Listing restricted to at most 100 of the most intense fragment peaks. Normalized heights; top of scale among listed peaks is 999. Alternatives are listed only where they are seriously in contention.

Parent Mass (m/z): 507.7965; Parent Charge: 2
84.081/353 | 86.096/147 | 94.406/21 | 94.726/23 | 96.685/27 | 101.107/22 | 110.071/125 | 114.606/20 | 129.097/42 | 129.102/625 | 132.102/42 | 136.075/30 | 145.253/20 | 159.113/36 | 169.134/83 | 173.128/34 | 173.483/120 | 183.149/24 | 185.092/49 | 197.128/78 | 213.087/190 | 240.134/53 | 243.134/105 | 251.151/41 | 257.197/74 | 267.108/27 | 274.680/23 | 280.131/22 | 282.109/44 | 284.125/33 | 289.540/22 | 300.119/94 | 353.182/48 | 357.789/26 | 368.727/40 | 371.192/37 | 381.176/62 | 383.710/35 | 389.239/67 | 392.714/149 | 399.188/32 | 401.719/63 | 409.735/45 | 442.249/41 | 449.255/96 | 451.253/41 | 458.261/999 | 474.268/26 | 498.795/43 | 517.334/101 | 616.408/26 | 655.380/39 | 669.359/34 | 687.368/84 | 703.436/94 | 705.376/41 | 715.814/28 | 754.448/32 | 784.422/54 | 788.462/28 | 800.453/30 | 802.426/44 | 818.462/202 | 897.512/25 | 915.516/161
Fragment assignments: {"y1": 132.102, "y3": 389.239, "y4": 517.334, "y5": 616.408, "y6": 703.436, "y7": 818.462, "y7²⁺": 409.735, "y8": 915.516, "y8²⁺": 458.261, "b2": 197.128, "b4": 399.188, "b7": 754.448, "b8²⁺": 442.249, "y2-H2O": 243.134, "y7-H2O": 800.453, "y8-H2O": 897.512, "y8-H2O²⁺": 449.255, "b4-H2O": 381.176, "a2": 169.134, "a4": 371.192, "parent-H2O²⁺": 498.795, "PD-CO internal": 185.092, "PD internal": 213.087, "KK internal": 257.197, "PDS-H2O internal": 282.109, "PDS internal": 300.119, "PDSVKK internal": 655.380, "K-NH3 immonium": 84.081, "L/I immonium": 86.096, "K immonium": 101.107}
Candidate sequences:
* VPDSVKKEL (prob. 0.99)
Molecular formula: C45H79N11O15 | Calculated monoisotopic mass: 1013.5757 Da | Mass error: +2.7 ppm | Explained intensity: 62% | Species: Homo sapiens | Residues the ladder does not order: none

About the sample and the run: The specimen is from Homo sapiens. Conditions of this sample: run type: fraction series; strain: SK-N-MC expressing HLA-A*02:01; material: cells; health: Ewing sarcoma; treatment: interferon gamma; dose: 100 IU/mL; time: 24 h; extract: HLA class I peptides (bb7.2 immunoprecipitation); fraction: 2. The peptides were not produced by a protease digestion step. Run on Orbitrap Fusion, fragmented with HCD.